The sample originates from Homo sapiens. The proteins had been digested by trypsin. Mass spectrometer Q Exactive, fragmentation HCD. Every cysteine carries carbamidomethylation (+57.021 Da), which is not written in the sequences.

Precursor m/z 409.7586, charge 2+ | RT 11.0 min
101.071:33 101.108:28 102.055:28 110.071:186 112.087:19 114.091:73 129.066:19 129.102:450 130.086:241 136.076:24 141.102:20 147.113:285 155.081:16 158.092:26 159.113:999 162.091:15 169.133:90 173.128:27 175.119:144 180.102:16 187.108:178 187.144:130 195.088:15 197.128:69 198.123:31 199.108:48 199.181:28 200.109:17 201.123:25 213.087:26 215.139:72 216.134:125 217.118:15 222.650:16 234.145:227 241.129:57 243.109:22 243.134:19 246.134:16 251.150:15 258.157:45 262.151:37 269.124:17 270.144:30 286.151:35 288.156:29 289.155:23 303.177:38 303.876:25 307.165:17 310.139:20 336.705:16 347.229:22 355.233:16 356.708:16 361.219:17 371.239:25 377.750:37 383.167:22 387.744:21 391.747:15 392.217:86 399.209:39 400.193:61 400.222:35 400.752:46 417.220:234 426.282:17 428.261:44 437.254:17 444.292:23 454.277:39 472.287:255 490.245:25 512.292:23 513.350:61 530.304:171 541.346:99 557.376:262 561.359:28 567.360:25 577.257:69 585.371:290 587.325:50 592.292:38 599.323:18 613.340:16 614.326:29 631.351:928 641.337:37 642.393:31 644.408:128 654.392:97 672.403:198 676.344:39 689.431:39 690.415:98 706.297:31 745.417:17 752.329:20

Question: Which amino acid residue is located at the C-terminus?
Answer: Lysine, written K.

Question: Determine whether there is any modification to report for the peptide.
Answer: No reportable modification.

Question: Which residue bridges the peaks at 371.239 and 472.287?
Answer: With a residue mass of 101.048, threonine (T) matches the gap of 101.048.

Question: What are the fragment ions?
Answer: Imm-K = 101.108, Imm-R-NH3 = 112.087, y1-H2O = 129.102, y1-NH3 = 130.086, y1 = 147.113, y2-H2O = 216.134, y2-NH3 = 217.118, y2 = 234.145, b2-NH3 = 241.129, b2 = 258.157, b6^2 = 336.705, y3 = 347.229, b3 = 371.239, precursor-H2O^2 = 400.752, a4 = 444.292, b4-H2O = 454.277, b4 = 472.287, a5 = 557.376, y5 = 561.359, b5-H2O = 567.360, b5 = 585.371, a6 = 644.408, b6-H2O = 654.392, b6 = 672.403

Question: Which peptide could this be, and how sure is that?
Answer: TRLTISK (98%)

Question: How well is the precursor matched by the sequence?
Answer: The computed m/z is 409.7584; the error is therefore +0.6 ppm.

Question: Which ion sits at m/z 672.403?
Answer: The ion observed at m/z 672.403 is b6. It represents the first 6 residues (TRLTIS), charge 1+.

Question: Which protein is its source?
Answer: Immunoglobulin heavy variable 2-70D (IGHV2-70D, A0A0C4DH43), residues 86 to 92 (other genes whose proteins hold it: 1).